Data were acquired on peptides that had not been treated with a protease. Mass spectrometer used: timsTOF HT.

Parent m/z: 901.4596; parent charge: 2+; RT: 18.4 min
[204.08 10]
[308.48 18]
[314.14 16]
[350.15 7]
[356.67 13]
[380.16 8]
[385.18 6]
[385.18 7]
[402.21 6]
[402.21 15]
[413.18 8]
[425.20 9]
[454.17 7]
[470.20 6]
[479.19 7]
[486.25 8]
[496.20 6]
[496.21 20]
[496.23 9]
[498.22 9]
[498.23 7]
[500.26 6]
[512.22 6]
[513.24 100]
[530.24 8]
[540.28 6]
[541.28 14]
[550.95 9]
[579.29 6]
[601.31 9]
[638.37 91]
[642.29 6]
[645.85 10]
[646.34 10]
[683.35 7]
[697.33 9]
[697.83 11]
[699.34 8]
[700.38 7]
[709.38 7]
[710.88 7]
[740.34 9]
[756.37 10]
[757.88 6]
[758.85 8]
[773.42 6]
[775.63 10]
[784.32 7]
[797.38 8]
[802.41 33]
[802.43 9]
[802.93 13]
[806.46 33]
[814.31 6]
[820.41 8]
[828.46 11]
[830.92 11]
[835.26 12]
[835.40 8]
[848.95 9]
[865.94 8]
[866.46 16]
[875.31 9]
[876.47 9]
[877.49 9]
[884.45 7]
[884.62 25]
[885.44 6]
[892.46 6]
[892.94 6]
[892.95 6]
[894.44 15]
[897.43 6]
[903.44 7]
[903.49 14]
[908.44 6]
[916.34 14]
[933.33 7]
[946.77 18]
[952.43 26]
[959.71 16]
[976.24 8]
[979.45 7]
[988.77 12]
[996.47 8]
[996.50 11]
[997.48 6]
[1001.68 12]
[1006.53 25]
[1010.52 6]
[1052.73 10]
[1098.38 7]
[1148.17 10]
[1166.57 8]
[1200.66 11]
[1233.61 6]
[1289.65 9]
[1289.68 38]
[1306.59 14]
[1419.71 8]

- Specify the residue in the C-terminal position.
  A, that is, alanine.

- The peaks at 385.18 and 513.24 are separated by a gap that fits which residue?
  Difference 128.06, in line with glutamine (Q) (residue mass 128.06).

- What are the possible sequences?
  AQGGAQPSVEAPAPPRPTA
Certainty: firm, 99%

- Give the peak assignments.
  638.37 → y6
806.46 → y8
877.49 → y9
1006.53 → y10
1289.68 → y13
709.38 → y14²⁺
773.42 → y16²⁺
865.94 → y18²⁺
314.14 → b4
385.18 → b5
513.24 → b6
697.33 → b8
996.47 → b11
757.88 → b16²⁺
700.38 → y14-H2O²⁺
496.21 → b6-NH3
979.45 → b11-NH3
892.46 → parent-H2O²⁺
892.95 → parent-NH3²⁺